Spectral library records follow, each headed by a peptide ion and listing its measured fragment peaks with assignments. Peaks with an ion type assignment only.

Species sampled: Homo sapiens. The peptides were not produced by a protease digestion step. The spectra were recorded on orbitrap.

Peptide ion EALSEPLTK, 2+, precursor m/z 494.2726
[
70.07 18.5 <P immonium>
74.06 8.4 <T immonium>
84.05 7.3 <E-H2O immonium>
84.08 7.5 <K-NH3 immonium>
86.10 100.0 <L/I immonium>
102.06 8.6 <a1>
129.10 12.9 <y1-H2O>
147.11 7.7 <y1>
173.09 21.0 <a2>
173.13 8.3 <int. LS-CO>
183.08 14.6 <b2-H2O>
183.11 7.1 <int. LS-H2O>
187.14 14.7 <int. LT-CO>
189.09 3.0 <int. SE-CO>
199.07 7.8 <int. SE-H2O>
201.09 18.3 <b2>
201.12 9.8 <int. LS>
211.14 3.8 <int. PL>
215.14 3.6 <int. LT>
217.08 4.5 <int. SE>
248.16 16.4 <y2>
296.16 5.7 <b3-H2O>
312.19 9.1 <int. PLT>
314.14 3.6 <int. SEP>
383.19 3.9 <b4-H2O>
440.29 5.0 <y4-H2O>
458.30 64.5 <y4>
569.33 10.7 <y5-H2O>
587.34 12.0 <y5>
656.36 4.7 <y6-H2O>
674.37 76.0 <y6>
787.46 19.6 <y7>
]
Reliability: secure, 99%

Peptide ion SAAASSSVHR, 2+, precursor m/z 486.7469
[
72.08 1.5 <V immonium>
110.07 11.1 <H immonium>
115.09 10.6 <int. AA-CO>
131.08 48.8 <a2>
143.08 13.0 <int. AA>
159.08 79.8 <b2>
175.12 18.3 <y1>
212.10 3.8 <b3-H2O>
214.12 2.1 <int. AAA>
230.11 61.8 <b3>
273.16 2.2 <a4>
295.15 1.8 <y2-NH3>
301.15 8.2 <b4>
312.18 6.3 <y2>
327.67 1.5 <y6-H2O^2>
336.67 11.3 <y6^2>
398.71 6.8 <y8-H2O^2>
411.25 4.4 <y3>
443.23 2.7 <y9^2>
498.28 14.7 <y4>
585.31 35.1 <y5>
654.33 2.9 <y6-H2O>
655.32 2.1 <y6-NH3>
672.34 100.0 <y6>
725.37 2.1 <y7-H2O>
743.38 87.5 <y7>
814.42 88.1 <y8>
]
Reliability: secure, 99%

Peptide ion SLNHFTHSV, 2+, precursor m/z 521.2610
[
72.08 17.4 <V immonium>
74.06 6.4 <T immonium>
86.10 26.3 <L/I immonium>
87.06 19.2 <N immonium>
110.07 59.6 <H immonium>
118.09 12.0 <y1>
120.08 9.5 <F immonium>
173.13 100.0 <a2>
201.12 32.0 <b2>
205.12 34.6 <y2>
225.10 5.2 <int. HS>
239.12 8.4 <int. TH>
252.11 10.1 <int. NH>
324.17 7.1 <y3-H2O>
342.18 12.2 <y3>
424.23 8.6 <a4>
425.22 7.1 <y4-H2O>
443.23 9.1 <y4>
452.22 8.1 <b4>
454.21 7.2 <b8-NH3^2>
572.28 9.3 <y5-H2O>
590.29 16.1 <y5>
599.29 6.5 <b5>
682.33 11.0 <b6-H2O>
700.34 21.2 <b6>
709.34 7.6 <y6-H2O>
727.35 25.4 <y6>
823.38 20.7 <y7-H2O>
841.40 41.2 <y7>
924.43 32.3 <b8>
1041.52 59.2 <prec>
]
Reliability: secure, 99%

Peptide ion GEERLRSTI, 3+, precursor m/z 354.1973
[
74.06 2.9 <T immonium>
84.05 4.1 <E-H2O immonium>
86.10 60.8 <L/I immonium>
102.06 9.0 <E immonium>
132.10 10.2 <y1>
159.08 25.1 <a2>
187.07 11.4 <b2>
371.20 1.8 <b6^2>
373.24 8.6 <y6^2>
428.75 11.6 <y7-H2O^2>
456.24 12.4 <b8-H2O^2>
465.24 17.2 <b8^2>
476.28 1.3 <y4>
589.37 3.6 <y5>
874.51 100.0 <y7>
985.54 21.2 <y8-H2O>
1003.55 27.0 <y8>
]
Reliability: secure, 99%